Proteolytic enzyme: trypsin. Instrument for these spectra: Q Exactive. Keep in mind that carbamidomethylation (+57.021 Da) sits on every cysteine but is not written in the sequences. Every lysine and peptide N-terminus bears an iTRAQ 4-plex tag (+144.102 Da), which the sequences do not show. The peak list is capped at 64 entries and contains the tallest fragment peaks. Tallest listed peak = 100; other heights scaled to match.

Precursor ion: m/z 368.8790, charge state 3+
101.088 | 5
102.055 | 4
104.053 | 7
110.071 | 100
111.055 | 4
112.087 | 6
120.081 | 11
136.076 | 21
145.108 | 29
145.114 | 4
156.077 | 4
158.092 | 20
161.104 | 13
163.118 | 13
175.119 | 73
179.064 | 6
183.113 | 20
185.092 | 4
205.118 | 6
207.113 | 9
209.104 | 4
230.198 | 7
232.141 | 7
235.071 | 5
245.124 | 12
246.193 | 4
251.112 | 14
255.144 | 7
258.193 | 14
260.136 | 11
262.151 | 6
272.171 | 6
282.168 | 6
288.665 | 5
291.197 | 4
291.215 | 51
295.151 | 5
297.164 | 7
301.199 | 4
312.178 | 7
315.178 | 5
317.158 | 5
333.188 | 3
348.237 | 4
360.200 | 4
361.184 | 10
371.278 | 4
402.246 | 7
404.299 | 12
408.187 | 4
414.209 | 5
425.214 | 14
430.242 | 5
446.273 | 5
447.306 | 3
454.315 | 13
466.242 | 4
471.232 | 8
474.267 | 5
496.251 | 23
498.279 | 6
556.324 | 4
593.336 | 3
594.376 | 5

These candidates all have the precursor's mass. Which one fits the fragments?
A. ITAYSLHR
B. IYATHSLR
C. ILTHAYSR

C
b and y ions matched to peaks: 4 for A, 3 for B and 7 for C.

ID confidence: 0.99
Marked peaks: 110.071: imm. H, 175.119: y1, 145.108: whole tag, 496.251: y4, 136.076: imm. Y, 158.092: y1-NH3, 258.193: b1, 425.214: y3, 454.315: b3-H2O, 245.124: y2-NH3, 230.198: a1, 112.087: imm. R-NH3, 262.151: y2, 317.158: y5++, 371.278: b2, 209.104: internal-HA, 408.187: y3-NH3